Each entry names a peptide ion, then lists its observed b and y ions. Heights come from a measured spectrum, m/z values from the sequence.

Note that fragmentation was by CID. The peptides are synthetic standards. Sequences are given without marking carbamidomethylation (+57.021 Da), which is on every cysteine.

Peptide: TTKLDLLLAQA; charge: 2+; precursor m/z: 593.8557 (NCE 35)
moz=898.56 | abundance=100 | id=b8
moz=785.48 | abundance=88 | id=b7
moz=549.33 | abundance=78 | id=b10(2+)
moz=969.60 | abundance=57 | id=b9
moz=485.30 | abundance=41 | id=b9(2+)
moz=402.23 | abundance=40 | id=y4
moz=672.39 | abundance=30 | id=b6
moz=289.15 | abundance=25 | id=y3
moz=515.32 | abundance=22 | id=y5
moz=449.78 | abundance=20 | id=b8(2+)
moz=218.11 | abundance=17 | id=y2
moz=984.61 | abundance=17 | id=y9
moz=856.51 | abundance=13 | id=y8
moz=492.81 | abundance=11 | id=y9(2+)
moz=559.31 | abundance=10 | id=b5
moz=331.20 | abundance=8 | id=b3
moz=628.40 | abundance=7 | id=y6
moz=444.28 | abundance=6 | id=b4
moz=543.33 | abundance=5 | id=y10(2+)
moz=743.43 | abundance=5 | id=y7
moz=203.10 | abundance=2 | id=b2
moz=393.24 | abundance=1 | id=b7(2+)

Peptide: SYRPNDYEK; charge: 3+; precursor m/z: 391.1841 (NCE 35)
moz=461.22 | abundance=100 | id=y7(2+)
moz=542.76 | abundance=25 | id=y8(2+)
moz=383.17 | abundance=11 | id=y6(2+)
moz=439.22 | abundance=11 | id=y3
moz=251.10 | abundance=10 | id=b2
moz=367.17 | abundance=7 | id=b6(2+)
moz=407.20 | abundance=6 | id=b3
moz=554.25 | abundance=6 | id=y4
moz=513.22 | abundance=5 | id=b8(2+)
moz=204.11 | abundance=4 | id=b3(2+)
moz=309.65 | abundance=3 | id=b5(2+)
moz=448.70 | abundance=3 | id=b7(2+)
moz=147.11 | abundance=2 | id=y1
moz=252.63 | abundance=2 | id=b4(2+)
moz=276.16 | abundance=2 | id=y2
moz=504.26 | abundance=2 | id=b4
moz=733.33 | abundance=2 | id=b6
moz=765.34 | abundance=2 | id=y6
moz=277.63 | abundance=1 | id=y4(2+)
moz=618.30 | abundance=1 | id=b5
moz=668.29 | abundance=1 | id=y5

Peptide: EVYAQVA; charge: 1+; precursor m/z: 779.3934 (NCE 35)
moz=690.35 | abundance=100 | id=b6
moz=591.28 | abundance=26 | id=b5
moz=551.28 | abundance=5 | id=y5
moz=463.22 | abundance=4 | id=b4
moz=317.18 | abundance=2 | id=y3
moz=392.18 | abundance=2 | id=b3
moz=388.22 | abundance=1 | id=y4

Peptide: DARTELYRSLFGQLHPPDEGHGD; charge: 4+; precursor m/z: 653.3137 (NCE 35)
moz=894.46 | abundance=100 | id=b15(2+)
moz=825.93 | abundance=82 | id=b14(2+)
moz=699.69 | abundance=53 | id=b18(3+)
moz=823.32 | abundance=46 | id=y8
moz=412.16 | abundance=42 | id=y8(2+)
moz=587.95 | abundance=33 | id=y16(3+)
moz=769.39 | abundance=26 | id=b13(2+)
moz=742.70 | abundance=23 | id=b19(3+)
moz=726.27 | abundance=12 | id=y7
moz=680.00 | abundance=9 | id=y18(3+)
moz=514.19 | abundance=7 | id=y5
moz=573.26 | abundance=6 | id=b5
moz=629.22 | abundance=6 | id=y6
moz=661.35 | abundance=6 | id=b17(3+)
moz=756.69 | abundance=5 | id=y20(3+)
moz=629.78 | abundance=4 | id=y12(2+)
moz=705.36 | abundance=4 | id=b12(2+)
moz=881.42 | abundance=4 | id=y16(2+)
moz=363.64 | abundance=3 | id=y7(2+)
moz=603.32 | abundance=3 | id=b10(2+)
moz=676.85 | abundance=3 | id=b11(2+)
moz=759.85 | abundance=3 | id=y14(2+)
moz=803.37 | abundance=3 | id=y15(2+)
moz=328.13 | abundance=2 | id=y3
moz=385.15 | abundance=2 | id=y4
moz=480.69 | abundance=2 | id=y9(2+)
moz=503.26 | abundance=2 | id=b8(2+)
moz=535.91 | abundance=2 | id=y15(3+)
moz=537.24 | abundance=2 | id=y10(2+)
moz=601.27 | abundance=2 | id=y11(2+)
moz=703.31 | abundance=2 | id=y13(2+)
moz=642.30 | abundance=1 | id=y17(3+)
moz=686.35 | abundance=1 | id=b6
moz=849.41 | abundance=1 | id=b7
moz=960.38 | abundance=1 | id=y9

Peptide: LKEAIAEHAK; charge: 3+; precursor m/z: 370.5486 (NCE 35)
moz=555.29 | abundance=100 | id=y5
moz=498.78 | abundance=42 | id=y9(2+)
moz=278.15 | abundance=37 | id=y5(2+)
moz=484.25 | abundance=37 | id=y4
moz=434.73 | abundance=34 | id=y8(2+)
moz=242.19 | abundance=23 | id=b2
moz=355.21 | abundance=22 | id=y3
moz=442.27 | abundance=20 | id=b4
moz=334.69 | abundance=16 | id=y6(2+)
moz=218.15 | abundance=11 | id=y2
moz=446.75 | abundance=10 | id=b8(2+)
moz=482.27 | abundance=9 | id=b9(2+)
moz=668.37 | abundance=9 | id=y6
moz=313.70 | abundance=6 | id=b6(2+)
moz=178.11 | abundance=5 | id=y3(2+)
moz=147.11 | abundance=4 | id=y1
moz=626.39 | abundance=3 | id=b6
moz=739.41 | abundance=2 | id=y7
moz=868.45 | abundance=2 | id=y8
moz=755.43 | abundance=1 | id=b7

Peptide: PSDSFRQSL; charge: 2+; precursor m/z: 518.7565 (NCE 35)
moz=453.21 | abundance=100 | id=b8(2+)
moz=852.42 | abundance=91 | id=y7
moz=939.45 | abundance=79 | id=y8
moz=737.39 | abundance=61 | id=y6
moz=503.29 | abundance=36 | id=y4
moz=387.15 | abundance=35 | id=b4
moz=300.12 | abundance=31 | id=b3
moz=650.36 | abundance=30 | id=y5
moz=409.69 | abundance=27 | id=b7(2+)
moz=818.38 | abundance=24 | id=b7
moz=185.09 | abundance=19 | id=b2
moz=690.32 | abundance=18 | id=b6
moz=369.20 | abundance=12 | id=y6(2+)
moz=219.13 | abundance=11 | id=y2
moz=905.41 | abundance=9 | id=b8
moz=347.19 | abundance=7 | id=y3
moz=470.23 | abundance=7 | id=y8(2+)
moz=426.71 | abundance=5 | id=y7(2+)
moz=534.22 | abundance=4 | id=b5
moz=345.66 | abundance=3 | id=b6(2+)

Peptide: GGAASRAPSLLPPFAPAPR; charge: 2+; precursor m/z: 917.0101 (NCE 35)
moz=852.47 | abundance=100 | id=y8
moz=1262.73 | abundance=81 | id=y12
moz=981.55 | abundance=63 | id=b11
moz=1333.76 | abundance=52 | id=y13
moz=1393.76 | abundance=24 | id=b15
moz=500.26 | abundance=23 | id=b6
moz=965.56 | abundance=21 | id=y9
moz=868.46 | abundance=13 | id=b10
moz=440.26 | abundance=12 | id=y4
moz=1078.64 | abundance=12 | id=y10
moz=788.95 | abundance=10 | id=y15(2+)
moz=1561.85 | abundance=10 | id=b17
moz=571.29 | abundance=9 | id=b7
moz=755.42 | abundance=9 | id=y7
moz=1322.72 | abundance=9 | id=b14
moz=511.30 | abundance=7 | id=y5
moz=745.91 | abundance=7 | id=b16(2+)
moz=1165.67 | abundance=7 | id=y11
moz=697.38 | abundance=6 | id=b15(2+)
moz=859.99 | abundance=6 | id=y17(2+)
moz=483.28 | abundance=4 | id=y9(2+)
moz=1658.90 | abundance=4 | id=b18
moz=658.37 | abundance=3 | id=y6
moz=668.35 | abundance=3 | id=b8
moz=781.43 | abundance=3 | id=b17(2+)
moz=824.47 | abundance=3 | id=y16(2+)
moz=888.50 | abundance=3 | id=y18(2+)
moz=343.21 | abundance=2 | id=y3
moz=344.16 | abundance=2 | id=b5
moz=588.33 | abundance=2 | id=b13(2+)
moz=661.86 | abundance=2 | id=b14(2+)
moz=667.39 | abundance=2 | id=y13(2+)
moz=272.17 | abundance=1 | id=y2
moz=631.87 | abundance=1 | id=y12(2+)
moz=829.95 | abundance=1 | id=b18(2+)

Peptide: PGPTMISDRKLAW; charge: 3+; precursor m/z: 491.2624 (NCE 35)
moz=659.35 | abundance=100 | id=y11(2+)
moz=687.86 | abundance=77 | id=y12(2+)
moz=634.34 | abundance=41 | id=b12(2+)
moz=205.10 | abundance=9 | id=y1
moz=560.30 | abundance=8 | id=y9(2+)
moz=610.83 | abundance=7 | id=y10(2+)
moz=875.47 | abundance=6 | id=y7
moz=155.08 | abundance=5 | id=b2
moz=542.28 | abundance=5 | id=b10(2+)
moz=598.83 | abundance=5 | id=b11(2+)
moz=673.41 | abundance=5 | id=y5
moz=799.37 | abundance=5 | id=b8
moz=276.13 | abundance=4 | id=y2
moz=438.24 | abundance=3 | id=y7(2+)
moz=494.78 | abundance=3 | id=y8(2+)
moz=597.31 | abundance=3 | id=b6
moz=788.44 | abundance=2 | id=y6
moz=988.56 | abundance=2 | id=y8
moz=353.18 | abundance=1 | id=b4
moz=517.31 | abundance=1 | id=y4

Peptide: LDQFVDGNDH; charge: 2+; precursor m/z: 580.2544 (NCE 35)
moz=557.20 | abundance=100 | id=y5
moz=656.26 | abundance=66 | id=y6
moz=803.33 | abundance=54 | id=y7
moz=466.20 | abundance=39 | id=y8(2+)
moz=442.17 | abundance=34 | id=y4
moz=603.31 | abundance=30 | id=b5
moz=504.25 | abundance=27 | id=b4
moz=357.18 | abundance=19 | id=b3
moz=718.34 | abundance=15 | id=b6
moz=931.39 | abundance=11 | id=y8
moz=229.12 | abundance=7 | id=b2
moz=523.71 | abundance=6 | id=y9(2+)
moz=1046.42 | abundance=4 | id=y9
moz=328.64 | abundance=3 | id=y6(2+)
moz=385.15 | abundance=3 | id=y3
moz=271.10 | abundance=2 | id=y2
moz=775.36 | abundance=2 | id=b7
moz=1004.43 | abundance=2 | id=b9

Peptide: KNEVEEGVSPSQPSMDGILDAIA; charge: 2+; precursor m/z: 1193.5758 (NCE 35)
moz=1284.61 | abundance=100 | id=b12
moz=1149.05 | abundance=92 | id=b22(2+)
moz=972.46 | abundance=90 | id=b9
moz=1102.54 | abundance=75 | id=y11
moz=885.43 | abundance=73 | id=b8
moz=1414.69 | abundance=67 | id=y14
moz=1501.72 | abundance=61 | id=y15
moz=1092.51 | abundance=49 | id=b21(2+)
moz=918.46 | abundance=29 | id=y9
moz=1156.55 | abundance=27 | id=b11
moz=886.39 | abundance=22 | id=b17(2+)
moz=1005.49 | abundance=22 | id=y10
moz=999.48 | abundance=18 | id=b19(2+)
moz=1714.76 | abundance=14 | id=b16
moz=729.34 | abundance=12 | id=b6
moz=1056.99 | abundance=12 | id=b20(2+)
moz=1069.52 | abundance=10 | id=b10
moz=1657.81 | abundance=10 | id=y17
moz=471.26 | abundance=8 | id=b4
moz=600.30 | abundance=8 | id=b5
moz=672.39 | abundance=8 | id=y7
moz=857.88 | abundance=8 | id=b16(2+)
moz=1468.69 | abundance=8 | id=b14
moz=502.29 | abundance=6 | id=y5
moz=642.81 | abundance=6 | id=b12(2+)
moz=786.36 | abundance=6 | id=b7
moz=787.42 | abundance=6 | id=y8
moz=942.94 | abundance=6 | id=b18(2+)
moz=1230.60 | abundance=6 | id=y12
moz=1317.64 | abundance=6 | id=y13
moz=1599.73 | abundance=6 | id=b15
moz=1786.85 | abundance=6 | id=y18
moz=1884.86 | abundance=6 | id=b18
moz=615.37 | abundance=4 | id=y6
moz=734.85 | abundance=4 | id=b14(2+)
moz=1600.79 | abundance=4 | id=y16
moz=1915.90 | abundance=4 | id=y19
moz=578.78 | abundance=2 | id=b11(2+)
moz=691.33 | abundance=2 | id=b13(2+)
moz=1381.66 | abundance=2 | id=b13

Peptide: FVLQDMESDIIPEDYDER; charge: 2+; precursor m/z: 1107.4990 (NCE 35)
moz=923.37 | abundance=100 | id=y7
moz=1291.62 | abundance=36 | id=b11
moz=1036.46 | abundance=16 | id=y8
moz=1178.54 | abundance=13 | id=b10
moz=1065.46 | abundance=4 | id=b9
moz=1351.60 | abundance=4 | id=y11
moz=1264.57 | abundance=3 | id=y10
moz=697.28 | abundance=2 | id=y5
moz=863.40 | abundance=2 | id=b7
moz=1033.96 | abundance=2 | id=y17(2+)
moz=1149.54 | abundance=2 | id=y9
moz=1480.64 | abundance=2 | id=y12
moz=582.25 | abundance=1 | id=y4
moz=950.43 | abundance=1 | id=b8

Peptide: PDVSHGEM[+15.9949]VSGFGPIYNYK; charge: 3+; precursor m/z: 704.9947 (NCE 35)
moz=854.44 | abundance=100 | id=y7
moz=797.42 | abundance=95 | id=y6
moz=1058.53 | abundance=54 | id=y9
moz=658.78 | abundance=49 | id=b13(2+)
moz=630.27 | abundance=47 | id=b12(2+)
moz=696.34 | abundance=42 | id=y12(2+)
moz=528.23 | abundance=39 | id=b10(2+)
moz=435.18 | abundance=34 | id=b8(2+)
moz=399.19 | abundance=30 | id=b4
moz=587.28 | abundance=30 | id=y4
moz=484.71 | abundance=25 | id=b9(2+)
moz=1001.51 | abundance=24 | id=y8
moz=1145.56 | abundance=23 | id=y10
moz=763.85 | abundance=22 | id=b15(2+)
moz=556.74 | abundance=20 | id=b11(2+)
moz=573.28 | abundance=20 | id=y10(2+)
moz=968.41 | abundance=18 | id=b9
moz=501.26 | abundance=16 | id=y8(2+)
moz=427.72 | abundance=15 | id=y7(2+)
moz=845.38 | abundance=15 | id=b16(2+)
moz=869.35 | abundance=15 | id=b8
moz=983.94 | abundance=14 | id=b18(2+)
moz=1112.47 | abundance=14 | id=b11
moz=902.40 | abundance=13 | id=b17(2+)
moz=950.95 | abundance=13 | id=y17(2+)
moz=1055.45 | abundance=11 | id=b10
moz=424.22 | abundance=10 | id=y3
moz=529.77 | abundance=10 | id=y9(2+)
moz=1316.56 | abundance=10 | id=b13
moz=536.25 | abundance=8 | id=b5
moz=622.82 | abundance=8 | id=y11(2+)
moz=722.31 | abundance=8 | id=b7
moz=857.90 | abundance=8 | id=y15(2+)
moz=1008.46 | abundance=8 | id=y18(2+)
moz=1259.54 | abundance=8 | id=b12
moz=789.37 | abundance=7 | id=y14(2+)
moz=310.18 | abundance=6 | id=y2
moz=901.41 | abundance=5 | id=y16(2+)
moz=593.27 | abundance=4 | id=b6
moz=213.09 | abundance=3 | id=b2
moz=312.16 | abundance=3 | id=b3
moz=350.69 | abundance=3 | id=y5(2+)
moz=361.66 | abundance=3 | id=b7(2+)
moz=760.86 | abundance=3 | id=y13(2+)
moz=294.14 | abundance=2 | id=y4(2+)
moz=297.14 | abundance=2 | id=b6(2+)
moz=1244.63 | abundance=2 | id=y11

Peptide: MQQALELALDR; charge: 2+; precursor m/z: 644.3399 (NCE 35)
moz=1028.57 | abundance=100 | id=y9
moz=716.39 | abundance=63 | id=y6
moz=900.51 | abundance=55 | id=y8
moz=829.48 | abundance=52 | id=y7
moz=587.35 | abundance=47 | id=y5
moz=474.27 | abundance=43 | id=y4
moz=403.23 | abundance=32 | id=y3
moz=260.11 | abundance=25 | id=b2
moz=572.29 | abundance=24 | id=b5
moz=885.45 | abundance=24 | id=b8
moz=814.41 | abundance=22 | id=b7
moz=459.20 | abundance=18 | id=b4
moz=701.33 | abundance=17 | id=b6
moz=998.53 | abundance=14 | id=b9
moz=388.16 | abundance=13 | id=b3
moz=578.82 | abundance=13 | id=y10(2+)
moz=290.15 | abundance=11 | id=y2
moz=514.79 | abundance=10 | id=y9(2+)
moz=1113.56 | abundance=6 | id=b10
moz=1156.63 | abundance=2 | id=y10